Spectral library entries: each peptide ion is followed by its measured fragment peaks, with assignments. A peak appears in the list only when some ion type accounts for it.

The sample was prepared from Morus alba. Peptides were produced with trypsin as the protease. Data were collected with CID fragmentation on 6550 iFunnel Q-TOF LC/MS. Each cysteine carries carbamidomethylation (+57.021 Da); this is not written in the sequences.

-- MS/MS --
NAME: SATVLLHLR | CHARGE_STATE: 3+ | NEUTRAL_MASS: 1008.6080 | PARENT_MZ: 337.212
Ion m/z|relative abundance|ion
60.043|15.3|Imm-S
72.081|100.0|Imm-V
86.097|96.9|Imm-L/I
110.072|12.7|Imm-H
131.081|95.7|a2
159.076|20.6|b2
175.120|15.1|y1
269.672|12.8|y4²⁺
331.204|67.4|parent-H2O³⁺
425.261|13.8|y3
426.272|48.5|y7²⁺
452.791|27.5|y8-H2O²⁺
461.787|18.9|y8²⁺
538.344|17.4|y4
651.434|19.8|y5
Confidence: 95%